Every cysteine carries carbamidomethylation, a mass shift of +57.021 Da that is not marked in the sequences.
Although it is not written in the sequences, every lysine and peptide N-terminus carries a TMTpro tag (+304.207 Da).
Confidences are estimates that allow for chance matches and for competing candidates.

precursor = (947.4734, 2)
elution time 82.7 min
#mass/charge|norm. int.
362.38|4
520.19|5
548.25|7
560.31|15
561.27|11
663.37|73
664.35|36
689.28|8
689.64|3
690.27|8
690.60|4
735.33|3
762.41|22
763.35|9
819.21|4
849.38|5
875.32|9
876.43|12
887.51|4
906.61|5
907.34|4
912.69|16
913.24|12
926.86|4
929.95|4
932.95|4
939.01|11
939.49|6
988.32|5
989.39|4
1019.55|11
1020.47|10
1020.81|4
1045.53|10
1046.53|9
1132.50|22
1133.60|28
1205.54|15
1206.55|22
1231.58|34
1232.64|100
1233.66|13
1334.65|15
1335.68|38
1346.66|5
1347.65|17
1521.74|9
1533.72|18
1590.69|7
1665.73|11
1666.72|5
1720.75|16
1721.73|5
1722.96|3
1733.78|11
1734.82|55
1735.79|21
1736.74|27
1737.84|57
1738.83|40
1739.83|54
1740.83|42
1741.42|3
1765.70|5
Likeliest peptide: GWDVSGLGEEWAQR
ID confidence: 99%
Mods: only the fixed ones; Formula: C78[13C]7H125N21[15N]2O26; Monoisotopic mass: 1892.9342 Da; Intensity explained: 29%; Bond coverage: 9 of 13; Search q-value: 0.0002; From protein: DNA-directed RNA polymerase subunit beta (rpoB, A0A291QE99); Observed mass: 1892.932 Da; Order not fixed by the main ion series: G8-E9, W11-R14
Peak identities: {"b1": 362.38, "a2": 520.19, "b2": 548.25, "y4": 560.31, "b3": 663.37, "b3 iso1": 664.35, "y5": 689.28, "b4": 762.41, "b4 iso1": 763.35, "b5": 849.38, "y7": 875.32, "b6": 906.61, "b7": 1019.55, "y9": 1045.53, "y10": 1132.50, "b9": 1205.54, "y11": 1231.58, "b10": 1334.65, "y12": 1346.66}

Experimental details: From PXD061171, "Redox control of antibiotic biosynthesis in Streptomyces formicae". The sample is from Streptomyces formicae. Sample details: material: whole-cell biomass; medium: SFM agar; time: 5 days growth. Cleavage enzyme: trypsin. The fragmentation method was CID, and the measurements were made on Orbitrap Eclipse. Fragment masses are of low resolution, good to about 0.5 m/z.